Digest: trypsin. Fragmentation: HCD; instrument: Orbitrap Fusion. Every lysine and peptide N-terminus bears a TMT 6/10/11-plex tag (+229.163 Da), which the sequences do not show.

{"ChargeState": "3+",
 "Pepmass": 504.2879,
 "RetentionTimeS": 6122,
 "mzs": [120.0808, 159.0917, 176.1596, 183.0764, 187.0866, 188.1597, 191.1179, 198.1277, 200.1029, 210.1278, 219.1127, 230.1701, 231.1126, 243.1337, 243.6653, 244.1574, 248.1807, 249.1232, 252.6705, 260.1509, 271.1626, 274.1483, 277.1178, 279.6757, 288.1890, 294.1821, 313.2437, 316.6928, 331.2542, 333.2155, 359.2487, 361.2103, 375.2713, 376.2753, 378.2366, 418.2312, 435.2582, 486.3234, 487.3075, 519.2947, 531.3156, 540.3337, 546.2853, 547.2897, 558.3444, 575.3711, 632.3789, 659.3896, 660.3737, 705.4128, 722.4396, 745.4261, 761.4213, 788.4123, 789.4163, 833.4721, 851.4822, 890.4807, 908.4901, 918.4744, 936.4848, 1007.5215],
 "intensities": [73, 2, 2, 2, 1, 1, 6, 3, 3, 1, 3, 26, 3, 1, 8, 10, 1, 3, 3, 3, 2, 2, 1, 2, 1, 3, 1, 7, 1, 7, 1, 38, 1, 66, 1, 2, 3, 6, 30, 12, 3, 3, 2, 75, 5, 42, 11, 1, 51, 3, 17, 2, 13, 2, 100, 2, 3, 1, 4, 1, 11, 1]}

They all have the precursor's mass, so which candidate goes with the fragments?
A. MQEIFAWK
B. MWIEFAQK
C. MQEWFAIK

The answer is MWIEFAQK, option B. Ion types: b and y; matched: 2 for A, 12 for B and 2 for C.

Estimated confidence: almost certain, 99%
Fragment annotation: imm(F) at 120.0808; imm(W) at 159.0917; internal FA-CO at 191.1179; internal AQ at 200.1029; internal FA at 219.1127; tag ion at 230.1701; internal IE at 243.1337; y2-NH3²⁺ at 244.1574; internal EF-CO at 249.1232; y2²⁺ at 252.6705; internal EF at 277.1178; y3-NH3²⁺ at 279.6757; y3²⁺ at 288.1890; a1 at 333.2155; y1-NH3 at 359.2487; b1 at 361.2103; y1 at 376.2753; y2-H2O at 486.3234; y2-NH3 at 487.3075; a2 at 519.2947; b2 at 547.2897; y3-NH3 at 558.3444; y3 at 575.3711; a3 at 632.3789; b3 at 660.3737; y4-NH3 at 705.4128; y4 at 722.4396; a4 at 761.4213; b4 at 789.4163; y5-H2O at 833.4721; y5 at 851.4822; a5 at 908.4901; b5-H2O at 918.4744; b5 at 936.4848; b6 at 1007.5215